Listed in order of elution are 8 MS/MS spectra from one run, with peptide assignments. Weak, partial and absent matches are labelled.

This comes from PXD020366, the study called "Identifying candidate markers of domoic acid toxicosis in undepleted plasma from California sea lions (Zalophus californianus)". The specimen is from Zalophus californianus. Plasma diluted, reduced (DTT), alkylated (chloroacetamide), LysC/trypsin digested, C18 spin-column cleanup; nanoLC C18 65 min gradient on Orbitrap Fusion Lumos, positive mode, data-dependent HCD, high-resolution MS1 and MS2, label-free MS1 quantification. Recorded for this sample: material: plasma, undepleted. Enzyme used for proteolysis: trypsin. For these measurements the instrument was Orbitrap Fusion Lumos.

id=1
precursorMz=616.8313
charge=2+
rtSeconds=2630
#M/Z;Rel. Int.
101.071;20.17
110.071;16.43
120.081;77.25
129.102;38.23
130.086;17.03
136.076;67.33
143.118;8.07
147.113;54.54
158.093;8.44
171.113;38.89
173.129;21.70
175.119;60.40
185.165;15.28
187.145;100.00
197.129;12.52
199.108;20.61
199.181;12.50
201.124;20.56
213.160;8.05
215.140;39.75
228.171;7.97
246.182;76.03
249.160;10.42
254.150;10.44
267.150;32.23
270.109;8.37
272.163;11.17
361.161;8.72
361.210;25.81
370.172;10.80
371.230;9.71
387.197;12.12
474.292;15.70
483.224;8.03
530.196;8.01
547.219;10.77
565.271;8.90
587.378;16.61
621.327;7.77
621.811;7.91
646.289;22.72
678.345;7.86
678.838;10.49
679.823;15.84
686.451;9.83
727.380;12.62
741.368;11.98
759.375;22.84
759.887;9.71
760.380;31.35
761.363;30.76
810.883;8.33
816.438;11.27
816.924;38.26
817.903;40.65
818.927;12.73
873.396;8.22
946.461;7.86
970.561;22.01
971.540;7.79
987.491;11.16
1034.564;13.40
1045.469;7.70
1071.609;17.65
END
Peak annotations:
| m/z | ion |
|---|---|
| 147.113 | y1 +K |
| 246.182 | y2 +V |
| 361.210 | y3 +D |
| 474.292 | y4 +I |
| 587.378 | y5 +I |
| 686.451 | y6 +V |
| 1034.564 | y9 +SNM[Oxidation] |
| 199.108 | b2 +PT |
| 547.219 | b5 +SNM[Oxidation] |
| 646.289 | b6 +V |
| 759.375 | b7 +I |
| 987.491 | b9 +ID |
| 129.102 | y1-H2O |
| 130.086 | y1-NH3 |
| 228.171 | y2-H2O |
| 970.561 | y9-CH4SO |
| 1071.609 | y10-CH4SO |
| 483.224 | b5-CH4SO |
| 530.196 | b5-NH3 |
| 741.368 | b7-H2O |
| 171.113 | a2 |
Possible peptides: {"PTSNM[Oxidation]VIIDVK": 0.99}

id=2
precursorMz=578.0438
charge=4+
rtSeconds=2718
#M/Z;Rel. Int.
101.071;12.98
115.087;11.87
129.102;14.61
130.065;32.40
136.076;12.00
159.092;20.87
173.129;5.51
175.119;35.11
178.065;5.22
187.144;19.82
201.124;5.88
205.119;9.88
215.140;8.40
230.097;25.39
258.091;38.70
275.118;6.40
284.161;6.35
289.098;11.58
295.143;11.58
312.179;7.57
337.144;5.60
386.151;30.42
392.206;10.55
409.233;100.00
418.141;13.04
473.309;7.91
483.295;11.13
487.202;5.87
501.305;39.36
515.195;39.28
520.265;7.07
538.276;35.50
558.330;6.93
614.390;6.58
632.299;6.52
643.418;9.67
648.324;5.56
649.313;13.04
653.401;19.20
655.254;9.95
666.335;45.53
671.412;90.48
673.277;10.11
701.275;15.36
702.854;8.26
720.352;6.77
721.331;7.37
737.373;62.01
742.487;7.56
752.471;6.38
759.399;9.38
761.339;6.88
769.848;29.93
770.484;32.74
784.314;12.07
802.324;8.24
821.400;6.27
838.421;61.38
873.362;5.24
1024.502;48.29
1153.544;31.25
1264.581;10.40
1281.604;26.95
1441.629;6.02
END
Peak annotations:
| m/z | ion |
|---|---|
| 175.119 | y1 +R |
| 312.179 | y2 +H |
| 409.233 | y3 +P |
| 205.119 | y3++ |
| 538.276 | y4 +E |
| 666.335 | y5 +Q |
| 737.373 | y6 +A |
| 838.421 | y7 +T |
| 1024.502 | y8 +W |
| 1153.544 | y9 +E |
| 1281.604 | y10 +Q |
| 1441.629 | y11 +C[Carbamidomethyl] |
| 769.848 | y12++ +P |
| 501.305 | b5 |
| 614.390 | b6 +L |
| 671.412 | b7 +G |
| 770.484 | b8 +V |
| 392.206 | y3-NH3 |
| 520.265 | y4-H2O |
| 648.324 | y5-H2O |
| 649.313 | y5-NH3 |
| 720.352 | y6-NH3 |
| 821.400 | y7-NH3 |
| 1264.581 | y10-NH3 |
| 632.299 | y10-H2O++ |
| 761.339 | y12-NH3++ |
| 284.161 | b3-NH3 |
| 483.295 | b5-H2O |
| 653.401 | b7-H2O |
| 752.471 | b8-H2O |
| 473.309 | a5 |
| 643.418 | a7 |
| 742.487 | a8 |
| 173.129 | internal TV-CO |
| 201.124 | internal TV |
| 230.097 | internal PC[Carbamidomethyl]-CO |
| 258.091 | internal PC[Carbamidomethyl] |
| 289.098 | internal C[Carbamidomethyl]Q |
| 386.151 | internal PC[Carbamidomethyl]Q |
| 418.141 | internal C[Carbamidomethyl]QE |
| 515.195 | internal PC[Carbamidomethyl]QE |
| 701.275 | internal PC[Carbamidomethyl]QEW |
| 802.324 | internal PC[Carbamidomethyl]QEWT |
| 101.071 | Imm-Q |
| 159.092 | Imm-W |
Possible peptides: {"KATTVLGVPC[Carbamidomethyl]QEWTAQEPHR as its M+1 isotope": 0.99}

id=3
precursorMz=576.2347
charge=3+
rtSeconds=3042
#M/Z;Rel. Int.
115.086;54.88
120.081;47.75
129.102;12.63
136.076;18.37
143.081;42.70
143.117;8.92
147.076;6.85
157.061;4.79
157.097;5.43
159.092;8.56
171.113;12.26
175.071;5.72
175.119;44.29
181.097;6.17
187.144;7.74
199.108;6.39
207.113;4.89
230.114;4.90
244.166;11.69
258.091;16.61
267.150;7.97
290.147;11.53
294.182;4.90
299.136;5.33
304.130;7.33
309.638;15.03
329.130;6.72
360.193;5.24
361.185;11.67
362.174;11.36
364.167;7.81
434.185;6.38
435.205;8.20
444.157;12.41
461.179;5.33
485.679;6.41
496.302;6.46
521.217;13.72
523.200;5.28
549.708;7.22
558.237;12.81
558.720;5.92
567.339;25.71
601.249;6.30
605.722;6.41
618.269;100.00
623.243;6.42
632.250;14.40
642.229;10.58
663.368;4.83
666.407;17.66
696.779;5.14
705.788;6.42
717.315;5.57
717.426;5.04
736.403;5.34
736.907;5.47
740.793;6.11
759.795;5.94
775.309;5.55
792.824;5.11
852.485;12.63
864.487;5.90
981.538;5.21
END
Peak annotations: none made
Possible peptides: no peptide assigned

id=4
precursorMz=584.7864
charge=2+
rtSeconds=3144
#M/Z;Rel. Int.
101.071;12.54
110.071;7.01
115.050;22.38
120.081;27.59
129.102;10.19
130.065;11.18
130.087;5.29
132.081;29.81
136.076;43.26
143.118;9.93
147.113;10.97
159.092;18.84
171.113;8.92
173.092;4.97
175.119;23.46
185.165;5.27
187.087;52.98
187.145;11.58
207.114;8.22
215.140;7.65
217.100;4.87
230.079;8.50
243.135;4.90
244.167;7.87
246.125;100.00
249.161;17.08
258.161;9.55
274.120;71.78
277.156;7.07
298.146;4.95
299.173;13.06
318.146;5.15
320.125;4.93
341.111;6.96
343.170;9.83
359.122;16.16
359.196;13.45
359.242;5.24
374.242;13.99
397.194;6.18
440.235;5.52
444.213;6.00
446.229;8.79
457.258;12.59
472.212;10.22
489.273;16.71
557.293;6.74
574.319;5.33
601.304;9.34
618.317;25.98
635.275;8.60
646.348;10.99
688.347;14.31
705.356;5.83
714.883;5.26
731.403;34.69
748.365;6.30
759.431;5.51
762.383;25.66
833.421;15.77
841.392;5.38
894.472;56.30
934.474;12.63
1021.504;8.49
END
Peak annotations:
| m/z | ion |
|---|---|
| 147.113 | y1 +K |
| 374.242 | y3 +NI |
| 489.273 | y4 +D |
| 618.317 | y5 +E |
| 731.403 | y6 +I |
| 894.472 | y7 +Y |
| 274.120 | b2 +SW |
| 129.102 | y1-H2O |
| 130.087 | y1-NH3 |
| 246.125 | a2 |
| 215.140 | internal IE-CO |
| 230.079 | internal DN |
| 243.135 | internal IE |
| 249.161 | internal YI-CO |
| 277.156 | internal YI |
| 341.111 | internal EDN-H2O |
| 359.122 | internal EDN |
| 472.212 | internal IEDN |
| 136.076 | Imm-Y |
| 159.092 | Imm-W |
Possible peptides: {"SWYIEDNIK as its M+1 isotope": 0.99}

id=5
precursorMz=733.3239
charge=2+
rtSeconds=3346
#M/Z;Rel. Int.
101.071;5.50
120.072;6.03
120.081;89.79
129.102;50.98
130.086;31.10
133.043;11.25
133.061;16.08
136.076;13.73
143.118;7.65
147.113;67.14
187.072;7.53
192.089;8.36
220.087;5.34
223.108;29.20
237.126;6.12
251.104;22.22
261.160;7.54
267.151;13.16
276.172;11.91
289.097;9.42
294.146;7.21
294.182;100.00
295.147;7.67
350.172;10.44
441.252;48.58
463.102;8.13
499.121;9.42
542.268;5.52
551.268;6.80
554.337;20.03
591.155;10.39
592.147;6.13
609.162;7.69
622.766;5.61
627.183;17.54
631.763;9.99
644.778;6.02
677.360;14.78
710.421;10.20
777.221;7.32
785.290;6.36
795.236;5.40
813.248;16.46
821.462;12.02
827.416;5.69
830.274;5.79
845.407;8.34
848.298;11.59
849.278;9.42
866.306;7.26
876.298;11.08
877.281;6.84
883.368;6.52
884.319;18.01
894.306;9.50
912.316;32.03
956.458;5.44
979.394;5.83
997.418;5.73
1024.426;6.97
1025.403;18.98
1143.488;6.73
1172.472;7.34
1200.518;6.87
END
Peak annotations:
| m/z | ion |
|---|---|
| 147.113 | y1 +K |
| 294.182 | y2 +F |
| 441.252 | y3 +F |
| 554.337 | y4 +L |
| 710.421 | y6 +GV |
| 499.121 | b4 |
| 627.183 | b5 +Q |
| 813.248 | b7 +EG |
| 912.316 | b8 +V |
| 1025.403 | b9 +L |
| 1172.472 | b10 +F |
| 129.102 | y1-H2O |
| 130.086 | y1-NH3 |
| 276.172 | y2-H2O |
| 821.462 | y7-H2O |
| 609.162 | b5-H2O |
| 795.236 | b7-H2O |
| 894.306 | b8-H2O |
| 884.319 | a8 |
| 187.072 | internal EG |
| 261.160 | internal LF |
| 267.151 | internal FF-CO |
| 289.097 | internal C[Carbamidomethyl]Q |
| 295.147 | internal FF |
| 101.071 | Imm-Q |
| 120.081 | Imm-F |
| 133.043 | Imm-C(cam) |
Possible peptides: {"GEC[Carbamidomethyl]QQEGVLFFK plus an aluminium ion in place of three protons (+23.958 Da), site not determined": 0.90}

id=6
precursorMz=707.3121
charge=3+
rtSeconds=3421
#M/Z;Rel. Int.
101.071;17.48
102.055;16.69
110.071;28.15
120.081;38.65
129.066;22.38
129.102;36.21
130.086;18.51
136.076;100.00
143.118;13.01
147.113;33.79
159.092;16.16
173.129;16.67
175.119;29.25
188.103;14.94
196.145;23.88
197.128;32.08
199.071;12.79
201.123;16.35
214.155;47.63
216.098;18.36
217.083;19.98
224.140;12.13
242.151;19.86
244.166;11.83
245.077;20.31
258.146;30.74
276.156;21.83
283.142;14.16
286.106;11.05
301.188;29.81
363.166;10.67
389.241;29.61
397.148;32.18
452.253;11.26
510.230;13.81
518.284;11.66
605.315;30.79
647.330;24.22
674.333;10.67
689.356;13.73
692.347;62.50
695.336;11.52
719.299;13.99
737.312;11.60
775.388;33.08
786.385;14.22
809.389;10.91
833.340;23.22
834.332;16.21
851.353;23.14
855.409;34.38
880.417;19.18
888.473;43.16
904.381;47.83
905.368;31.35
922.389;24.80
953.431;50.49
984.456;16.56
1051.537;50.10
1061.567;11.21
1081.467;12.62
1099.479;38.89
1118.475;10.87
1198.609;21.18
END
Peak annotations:
| m/z | ion |
|---|---|
| 147.113 | y1 +K |
| 276.156 | y2 +E |
| 389.241 | y3 +L |
| 518.284 | y4 +E |
| 605.315 | y5 +S |
| 692.347 | y6 +S |
| 855.409 | y7 +Y |
| 984.456 | y8 +E |
| 1099.479 | y9 +D |
| 242.151 | b2 +QI |
| 737.312 | b6 |
| 851.353 | b7 +N |
| 922.389 | b8 +A |
| 129.102 | y1-H2O |
| 130.086 | y1-NH3 |
| 258.146 | y2-H2O |
| 674.333 | y6-H2O |
| 1081.467 | y9-H2O |
| 224.140 | b2-H2O |
| 719.299 | b6-H2O |
| 833.340 | b7-H2O |
| 834.332 | b7-NH3 |
| 904.381 | b8-H2O |
| 905.368 | b8-NH3 |
| 1118.475 | b10-H2O |
| 101.071 | a1 |
| 214.155 | a2 |
| 199.071 | internal SE-H2O |
| 217.083 | internal SE |
| 245.077 | internal DE |
| 102.055 | Imm-E |
| 136.076 | Imm-Y |
Possible peptides: {"QIIDNENAVDEYSSELEK with an aluminium ion in place of three protons (+23.958 Da) (unlocalised)": 0.90}

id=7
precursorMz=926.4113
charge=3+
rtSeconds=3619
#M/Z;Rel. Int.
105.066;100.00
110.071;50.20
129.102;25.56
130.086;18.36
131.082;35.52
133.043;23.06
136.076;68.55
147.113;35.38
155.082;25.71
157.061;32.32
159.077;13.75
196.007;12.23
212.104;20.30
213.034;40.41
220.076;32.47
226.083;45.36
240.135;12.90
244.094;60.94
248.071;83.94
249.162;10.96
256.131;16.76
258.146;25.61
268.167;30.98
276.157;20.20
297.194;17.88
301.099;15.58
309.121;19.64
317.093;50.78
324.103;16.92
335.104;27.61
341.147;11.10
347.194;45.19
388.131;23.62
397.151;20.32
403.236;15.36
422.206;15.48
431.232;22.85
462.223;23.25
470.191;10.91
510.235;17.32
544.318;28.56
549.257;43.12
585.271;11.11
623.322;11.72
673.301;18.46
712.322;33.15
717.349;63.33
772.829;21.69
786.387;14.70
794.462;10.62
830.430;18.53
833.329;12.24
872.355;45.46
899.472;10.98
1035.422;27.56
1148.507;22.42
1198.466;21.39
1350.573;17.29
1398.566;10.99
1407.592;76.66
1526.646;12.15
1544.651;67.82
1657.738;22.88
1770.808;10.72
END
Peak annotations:
| m/z | ion |
|---|---|
| 147.113 | y1 +K |
| 276.157 | y2 +E |
| 347.194 | y3 +A |
| 462.223 | y4 +D |
| 549.257 | y5 +S |
| 712.322 | y6 +Y |
| 872.355 | y7 +C[Carbamidomethyl] |
| 1035.422 | y8 +Y |
| 1148.507 | y9 +L |
| 1350.573 | y11 +SD |
| 1407.592 | y12 +G |
| 1544.651 | y13 +H |
| 772.829 | y13++ |
| 1657.738 | y14 +I |
| 1770.808 | y15 +L |
| 248.071 | b2 +SC[Carbamidomethyl] |
| 335.104 | b3 +S |
| 129.102 | y1-H2O |
| 130.086 | y1-NH3 |
| 258.146 | y2-H2O |
| 1526.646 | y13-H2O |
| 317.093 | b3-H2O |
| 388.131 | b4-H2O |
| 220.076 | a2 |
| 131.082 | internal SA-CO |
| 155.082 | internal GP |
| 159.077 | internal SA |
| 212.104 | internal GPG |
| 268.167 | internal PGL |
| 324.103 | internal YC[Carbamidomethyl] |
| 397.151 | internal HGSD |
| 431.232 | internal PGLY |
| 544.318 | internal PGLYL |
| 110.071 | Imm-H |
| 133.043 | Imm-C(cam) |
| 136.076 | Imm-Y |
Possible peptides: {"SC[Carbamidomethyl]SANGPGLYLIHGSDLYC[Carbamidomethyl]YSDAEK": 0.99}

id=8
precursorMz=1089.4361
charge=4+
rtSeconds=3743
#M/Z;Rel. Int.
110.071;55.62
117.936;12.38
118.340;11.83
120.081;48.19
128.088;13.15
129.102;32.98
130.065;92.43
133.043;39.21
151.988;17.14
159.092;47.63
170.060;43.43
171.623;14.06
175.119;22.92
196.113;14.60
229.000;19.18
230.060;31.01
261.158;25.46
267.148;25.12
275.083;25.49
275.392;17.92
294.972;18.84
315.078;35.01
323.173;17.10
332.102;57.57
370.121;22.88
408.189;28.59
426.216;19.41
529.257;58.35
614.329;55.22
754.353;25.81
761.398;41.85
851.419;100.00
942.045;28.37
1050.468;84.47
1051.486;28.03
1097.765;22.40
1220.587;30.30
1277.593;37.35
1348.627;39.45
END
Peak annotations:
| m/z | ion |
|---|---|
| 175.119 | y1 +R |
| 614.329 | y5 |
| 761.398 | y6 +F |
| 1050.468 | y8 +C[Carbamidomethyl]E |
| 1220.587 | y10 +AV |
| 1277.593 | y11 +G |
| 1348.627 | y12 +A |
| 275.083 | b2 +C[Carbamidomethyl]N |
| 332.102 | b3 +G |
| 315.078 | b3-NH3 |
| 133.043 | a1 |
| 110.071 | Imm-H |
| 120.081 | Imm-F |
Possible peptides: {"C[Carbamidomethyl]NGMEESLSQC[Carbamidomethyl]EREDFFDC[Carbamidomethyl]THEEDAGAVC[Carbamidomethyl]EFPENVR as its M+1 isotope": 0.90}